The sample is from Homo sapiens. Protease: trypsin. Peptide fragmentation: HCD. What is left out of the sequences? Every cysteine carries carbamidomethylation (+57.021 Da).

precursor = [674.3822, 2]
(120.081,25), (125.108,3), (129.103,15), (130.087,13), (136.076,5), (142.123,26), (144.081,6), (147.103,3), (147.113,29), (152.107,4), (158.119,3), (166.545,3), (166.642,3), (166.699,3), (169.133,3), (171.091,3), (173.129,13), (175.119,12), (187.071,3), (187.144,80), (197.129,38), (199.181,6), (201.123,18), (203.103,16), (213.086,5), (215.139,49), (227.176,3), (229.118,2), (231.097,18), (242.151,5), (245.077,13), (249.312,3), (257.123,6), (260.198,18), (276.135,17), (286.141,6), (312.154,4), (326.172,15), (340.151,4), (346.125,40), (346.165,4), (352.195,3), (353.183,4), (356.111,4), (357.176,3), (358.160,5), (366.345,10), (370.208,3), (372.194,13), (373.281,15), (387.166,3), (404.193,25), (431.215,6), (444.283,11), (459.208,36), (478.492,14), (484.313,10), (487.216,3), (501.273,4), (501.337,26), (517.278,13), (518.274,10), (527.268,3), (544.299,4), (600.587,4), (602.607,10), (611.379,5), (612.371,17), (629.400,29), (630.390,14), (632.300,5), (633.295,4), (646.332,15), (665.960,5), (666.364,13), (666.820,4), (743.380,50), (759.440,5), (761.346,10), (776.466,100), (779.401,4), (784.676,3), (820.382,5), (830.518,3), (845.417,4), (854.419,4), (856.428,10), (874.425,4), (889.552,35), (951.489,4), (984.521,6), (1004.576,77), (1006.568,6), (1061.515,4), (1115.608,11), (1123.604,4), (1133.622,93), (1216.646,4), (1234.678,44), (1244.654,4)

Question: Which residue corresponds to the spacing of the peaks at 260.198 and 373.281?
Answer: Taking the difference yields 113.083, in agreement with leucine or isoleucine (L/I), residue mass 113.084.

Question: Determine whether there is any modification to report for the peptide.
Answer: Yes. Mods: deamidation on Q3.

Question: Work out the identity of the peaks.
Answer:
776.466	y6
1133.622	y9
187.144	a2
1004.576	y8
215.139	b2
1234.678	y10
346.125	int TQ[+0.9840]D
197.129	b2-H2O
459.208	b4
889.552	y7
629.400	y5
147.113	y1
501.337	y4
120.081	imm. F
404.193	int FQQ
201.123	int DI-CO
260.198	y2
231.097	int TQ[+0.9840]
276.135	int FQ
612.371	y5-NH3
203.103	int TQ[+0.9840]-CO
129.103	y1-H2O
373.281	y3
326.172	b3-H2O
130.087	y1-NH3
517.278	int IFQQ
245.077	int Q[+0.9840]D
1115.608	y9-H2O
484.313	y4-NH3
431.215	a4
257.123	int QQ
199.181	int LL-CO
358.160	int Q[+0.9840]DI
213.086	int TQ[+0.9840]-H2O
242.151	int QL
759.440	y6-NH3
1216.646	y10-H2O
370.208	int QQL
227.176	int LL
229.118	int DI

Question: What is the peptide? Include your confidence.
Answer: ITQ[+0.9840]DIFQQLLK, 99%

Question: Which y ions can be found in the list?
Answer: y1, y2, y3, y4, y5, y6, y7, y8, y9 and y10.

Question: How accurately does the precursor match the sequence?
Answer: The expected m/z is 674.3796, making the error +3.9 ppm.